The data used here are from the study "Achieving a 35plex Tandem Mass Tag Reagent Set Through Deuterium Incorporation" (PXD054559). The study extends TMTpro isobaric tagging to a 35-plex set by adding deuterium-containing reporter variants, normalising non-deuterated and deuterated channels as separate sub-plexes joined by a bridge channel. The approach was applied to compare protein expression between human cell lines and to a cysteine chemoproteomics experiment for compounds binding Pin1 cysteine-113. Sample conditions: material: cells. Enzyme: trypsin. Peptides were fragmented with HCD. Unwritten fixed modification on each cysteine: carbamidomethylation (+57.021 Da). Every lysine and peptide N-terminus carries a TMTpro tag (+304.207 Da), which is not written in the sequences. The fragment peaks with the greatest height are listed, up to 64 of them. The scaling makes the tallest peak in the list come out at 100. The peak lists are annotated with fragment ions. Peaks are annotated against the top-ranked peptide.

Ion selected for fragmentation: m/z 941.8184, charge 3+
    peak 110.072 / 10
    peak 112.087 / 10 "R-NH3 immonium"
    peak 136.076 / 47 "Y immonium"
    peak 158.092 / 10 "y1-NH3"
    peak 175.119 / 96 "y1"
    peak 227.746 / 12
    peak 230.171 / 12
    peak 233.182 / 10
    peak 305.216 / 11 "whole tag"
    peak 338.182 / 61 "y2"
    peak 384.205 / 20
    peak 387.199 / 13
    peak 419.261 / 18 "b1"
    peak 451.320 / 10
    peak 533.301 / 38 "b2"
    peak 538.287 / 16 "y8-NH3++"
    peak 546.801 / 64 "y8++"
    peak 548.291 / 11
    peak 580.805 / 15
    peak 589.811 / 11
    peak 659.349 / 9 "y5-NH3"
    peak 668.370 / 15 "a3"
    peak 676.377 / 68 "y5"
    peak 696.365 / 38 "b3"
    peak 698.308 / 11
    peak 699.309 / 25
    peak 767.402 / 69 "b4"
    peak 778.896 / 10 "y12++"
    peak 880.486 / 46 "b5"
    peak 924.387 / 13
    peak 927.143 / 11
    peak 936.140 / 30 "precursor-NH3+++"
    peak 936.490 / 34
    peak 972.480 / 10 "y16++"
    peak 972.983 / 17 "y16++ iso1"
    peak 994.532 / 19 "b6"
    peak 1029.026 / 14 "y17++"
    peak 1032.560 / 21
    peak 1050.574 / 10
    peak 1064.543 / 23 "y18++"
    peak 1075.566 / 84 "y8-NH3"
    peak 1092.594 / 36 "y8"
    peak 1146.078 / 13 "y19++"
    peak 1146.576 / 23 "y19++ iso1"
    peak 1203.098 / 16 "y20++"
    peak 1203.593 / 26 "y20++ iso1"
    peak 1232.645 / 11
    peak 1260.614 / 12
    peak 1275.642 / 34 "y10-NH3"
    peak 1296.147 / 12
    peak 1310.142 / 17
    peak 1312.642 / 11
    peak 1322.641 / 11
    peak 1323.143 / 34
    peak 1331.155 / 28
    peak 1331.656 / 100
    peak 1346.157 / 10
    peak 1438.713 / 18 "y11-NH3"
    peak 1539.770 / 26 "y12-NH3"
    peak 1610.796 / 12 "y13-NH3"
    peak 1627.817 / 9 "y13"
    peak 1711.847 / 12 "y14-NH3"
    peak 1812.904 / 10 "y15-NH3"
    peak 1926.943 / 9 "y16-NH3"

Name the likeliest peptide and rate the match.
NNYALNTTATYAEPYRPIQYR, probability 99%